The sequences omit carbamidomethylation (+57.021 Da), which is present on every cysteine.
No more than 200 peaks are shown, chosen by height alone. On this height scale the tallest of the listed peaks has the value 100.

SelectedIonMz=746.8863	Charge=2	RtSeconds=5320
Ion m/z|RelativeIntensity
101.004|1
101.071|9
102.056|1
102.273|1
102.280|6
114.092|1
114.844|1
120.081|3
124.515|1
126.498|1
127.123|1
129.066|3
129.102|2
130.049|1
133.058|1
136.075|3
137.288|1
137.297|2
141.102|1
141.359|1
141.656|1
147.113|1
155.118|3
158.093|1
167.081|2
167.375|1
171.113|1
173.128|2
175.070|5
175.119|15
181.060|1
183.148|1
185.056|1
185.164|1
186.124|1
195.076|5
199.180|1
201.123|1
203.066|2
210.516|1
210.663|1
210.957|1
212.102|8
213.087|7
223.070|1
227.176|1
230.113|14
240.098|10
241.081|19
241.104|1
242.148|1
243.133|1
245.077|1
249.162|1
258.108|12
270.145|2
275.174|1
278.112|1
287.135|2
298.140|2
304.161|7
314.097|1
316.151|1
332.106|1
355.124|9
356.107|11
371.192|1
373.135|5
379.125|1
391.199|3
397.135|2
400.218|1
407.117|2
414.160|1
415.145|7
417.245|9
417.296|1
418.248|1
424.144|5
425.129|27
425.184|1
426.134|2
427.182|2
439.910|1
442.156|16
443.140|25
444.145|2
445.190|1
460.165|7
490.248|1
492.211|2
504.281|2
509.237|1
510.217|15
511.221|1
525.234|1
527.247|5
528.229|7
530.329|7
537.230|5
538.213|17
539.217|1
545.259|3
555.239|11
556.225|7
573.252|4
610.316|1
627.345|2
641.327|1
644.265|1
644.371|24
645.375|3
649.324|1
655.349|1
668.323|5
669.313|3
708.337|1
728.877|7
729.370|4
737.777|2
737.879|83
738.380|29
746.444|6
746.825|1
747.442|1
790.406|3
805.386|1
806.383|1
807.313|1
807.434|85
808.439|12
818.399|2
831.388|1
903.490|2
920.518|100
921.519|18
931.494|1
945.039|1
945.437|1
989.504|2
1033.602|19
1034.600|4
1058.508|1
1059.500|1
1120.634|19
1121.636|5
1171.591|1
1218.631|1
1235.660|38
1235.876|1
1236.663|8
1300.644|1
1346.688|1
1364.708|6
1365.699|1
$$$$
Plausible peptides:
* QEDSIIYNLLER [99%]
Mods: none
Matched intensity: 77%
From protein: chorismate mutase (AXG93_2490s1160, A0A176W841)
Neutral mass: 1491.758 Da
Annotated peaks: y7 at 920.52; y6 at 807.43; precursor-H2O++ at 737.88; y10 at 1235.66; precursor-H2O++ isotope at 738.38; b4-NH3 at 443.14; y5 at 644.37; y9 at 1120.63; y8 at 1033.60; b2-NH3 at 241.08; y7 isotope at 921.52; b4-H2O at 442.16; y1 at 175.12; a2 at 230.11; b2 at 258.11; y6 isotope at 808.44; b5-H2O at 555.24; b3-NH3 at 356.11; b2-H2O at 240.10; a1 at 101.07; y3 at 417.25; b3-H2O at 355.12; y10 isotope at 1236.66; b5-NH3 at 556.23; y4 at 530.33; b4 at 460.17; y2 at 304.16; y11 at 1364.71; b6-H2O at 668.32; b3 at 373.14; internal-DS-CO at 175.07; y9 isotope at 1121.64; y8 isotope at 1034.60; b5 at 573.25; b6-NH3 at 669.31; internal-IYN at 391.20; imm(Y) at 136.08; y6-NH3 at 790.41; y5 isotope at 645.38; a5 at 545.26; internal-DS at 203.07; y5-NH3 at 627.35; y7-NH3 at 903.49; internal-SI-CO at 173.13; internal-DSI-H2O at 298.14; b4-NH3 isotope at 444.15; y2-NH3 at 287.14; internal-IIYN at 504.28; internal-EDS-H2O at 314.10; b8-H2O at 945.44; imm(E) at 102.06; internal-YN at 278.11; b7-H2O at 831.39; b9-H2O at 1058.51; b10-H2O at 1171.59; b2-H2O isotope at 241.10; internal-DS-H2O at 185.06; y10-NH3 at 1218.63; y3-NH3 at 400.22; b11-H2O at 1300.64; y11-H2O at 1346.69; y3 isotope at 418.25; internal-II-CO at 199.18; internal-DSI at 316.15; internal-EDS at 332.11; y1-NH3 at 158.09; internal-SI at 201.12; internal-ED at 245.08; internal-EDSI at 445.19; internal-LE at 243.13; internal-II at 227.18

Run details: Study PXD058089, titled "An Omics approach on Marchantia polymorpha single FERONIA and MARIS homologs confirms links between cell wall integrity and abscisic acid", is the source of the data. Organism of origin: Marchantia polymorpha. Recorded for this sample: run type: fraction series; material: thallus with rhizoids; pooled conditions: Tak-1, Tak-2, Mpfer-1, Mpmri-1; extract: strong cation exchange fractionation; fraction: SCX fraction 8. The digesting enzyme was trypsin. Peptides were fragmented with HCD and the spectra were recorded on Q Exactive Plus.